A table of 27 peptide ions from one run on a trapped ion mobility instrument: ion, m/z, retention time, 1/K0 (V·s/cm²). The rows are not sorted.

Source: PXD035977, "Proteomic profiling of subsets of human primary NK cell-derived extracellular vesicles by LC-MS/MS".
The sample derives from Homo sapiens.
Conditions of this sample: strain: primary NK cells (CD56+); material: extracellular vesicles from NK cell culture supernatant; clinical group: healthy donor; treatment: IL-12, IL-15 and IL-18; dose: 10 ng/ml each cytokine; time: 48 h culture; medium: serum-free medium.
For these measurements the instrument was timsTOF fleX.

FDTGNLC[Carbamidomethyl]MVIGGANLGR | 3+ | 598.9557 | 40.8 min | 0.900
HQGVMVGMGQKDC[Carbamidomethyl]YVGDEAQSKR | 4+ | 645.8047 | 10.7 min | 0.926
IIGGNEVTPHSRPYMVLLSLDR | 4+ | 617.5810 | 34.2 min | 0.896
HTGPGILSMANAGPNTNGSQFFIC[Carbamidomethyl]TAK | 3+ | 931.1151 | 36.4 min | 1.018
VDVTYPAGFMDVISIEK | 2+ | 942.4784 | 50.7 min | 1.170
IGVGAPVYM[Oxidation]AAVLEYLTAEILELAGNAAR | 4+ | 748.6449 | 65.2 min | 0.969
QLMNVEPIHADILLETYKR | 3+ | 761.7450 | 36.2 min | 1.023
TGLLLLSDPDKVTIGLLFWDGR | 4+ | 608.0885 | 60.0 min | 0.893
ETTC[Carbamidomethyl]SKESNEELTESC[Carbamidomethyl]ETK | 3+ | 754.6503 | 8.8 min | 0.902
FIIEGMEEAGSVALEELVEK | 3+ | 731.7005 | 59.1 min | 1.032
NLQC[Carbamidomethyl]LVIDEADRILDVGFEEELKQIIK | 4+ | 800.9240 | 62.5 min | 1.051
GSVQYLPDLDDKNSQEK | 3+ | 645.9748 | 20.7 min | 0.872
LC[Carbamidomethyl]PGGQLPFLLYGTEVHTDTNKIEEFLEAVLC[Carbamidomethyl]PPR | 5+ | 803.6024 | 64.0 min | 1.025
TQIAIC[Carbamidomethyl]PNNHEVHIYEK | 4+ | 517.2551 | 18.7 min | 0.853
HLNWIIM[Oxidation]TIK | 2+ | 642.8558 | 28.7 min | 1.015
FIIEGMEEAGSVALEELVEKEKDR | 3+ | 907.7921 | 52.9 min | 1.071
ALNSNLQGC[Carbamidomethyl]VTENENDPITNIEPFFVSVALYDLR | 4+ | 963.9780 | 64.0 min | 1.142
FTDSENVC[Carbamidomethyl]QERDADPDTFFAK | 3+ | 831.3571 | 26.3 min | 0.950
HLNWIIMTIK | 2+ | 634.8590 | 35.0 min | 0.979
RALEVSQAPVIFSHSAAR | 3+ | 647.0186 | 20.6 min | 0.968
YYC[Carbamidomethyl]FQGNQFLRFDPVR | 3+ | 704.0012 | 34.3 min | 0.888
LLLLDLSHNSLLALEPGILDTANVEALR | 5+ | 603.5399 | 60.7 min | 0.931
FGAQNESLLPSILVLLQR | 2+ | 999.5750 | 60.3 min | 1.210
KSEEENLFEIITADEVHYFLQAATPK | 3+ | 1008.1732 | 60.0 min | 1.233
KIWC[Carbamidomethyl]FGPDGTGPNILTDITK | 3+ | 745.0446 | 43.7 min | 0.901
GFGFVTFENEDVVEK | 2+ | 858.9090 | 39.0 min | 1.106
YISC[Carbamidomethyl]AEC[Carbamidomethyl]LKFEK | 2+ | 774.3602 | 18.3 min | 1.063